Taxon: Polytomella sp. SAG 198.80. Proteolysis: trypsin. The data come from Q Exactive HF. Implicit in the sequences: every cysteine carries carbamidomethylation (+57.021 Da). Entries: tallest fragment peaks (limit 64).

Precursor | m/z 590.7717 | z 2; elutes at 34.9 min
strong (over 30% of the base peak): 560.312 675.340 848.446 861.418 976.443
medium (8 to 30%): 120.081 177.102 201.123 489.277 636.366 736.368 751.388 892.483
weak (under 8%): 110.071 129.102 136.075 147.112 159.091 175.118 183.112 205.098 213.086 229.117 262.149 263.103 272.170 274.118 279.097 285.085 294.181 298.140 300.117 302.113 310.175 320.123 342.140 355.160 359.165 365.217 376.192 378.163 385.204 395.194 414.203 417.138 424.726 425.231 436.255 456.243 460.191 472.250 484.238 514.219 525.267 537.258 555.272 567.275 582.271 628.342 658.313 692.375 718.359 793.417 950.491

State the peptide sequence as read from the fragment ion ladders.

The precursor sits at m/z 590.7717 with charge 2+, so the neutral mass is 1179.529 Da.

From the C-terminus, the y series, with water plus one proton (19.018) as its origin:
y1 175.118: +156.100 = R
y2 262.149: +87.031 = S
y3 376.192: +114.043 = N
y4 489.277: +113.085 = L/I
y5 560.312: +71.035 = A
y6 675.340: +115.028 = D
y7 861.418: +186.078 = W
y8 976.443: +115.025 = D
Interval from the last y ion to the full peptide (MH+): 204.09 = a mass that would fit F + G

From a start of one proton (1.007), the b ions read from the N-terminal end:
b2 205.098: +204.091 = a mass that would fit F + G
b3 320.123: +115.025 = D

Result: <204.091>DWDALNSR, incomplete where a mass is shown. L stands for leucine or isoleucine, which have the same mass.

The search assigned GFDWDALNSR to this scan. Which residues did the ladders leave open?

204.091 Da is GF, whose residues add up to 204.090.
Calculated mass 1179.531 Da; observed 1179.529 Da.

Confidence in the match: 0.99
Peaks accounted for: 120.081 = immonium F; 159.091 = immonium W; 175.118 = y1; 177.102 = a2; 205.098 = b2; 262.149 = y2; 263.103 = int. FD; 302.113 = b3-H2O; 320.123 = b3; 359.165 = y3-NH3; 376.192 = y3; 417.138 = int. DWD; 472.250 = y4-NH3; 489.277 = y4; 560.312 = y5; 658.313 = y6-NH3; 675.340 = y6; 861.418 = y7; 976.443 = y8
Apparently also in the isolation window: DITPDSLAAFK (2+, m/z 589.31): 147.112 = y1; 229.117 = b2; 294.181 = y2; 365.217 = y3; 436.255 = y4; 636.366 = y6; 848.446 = y8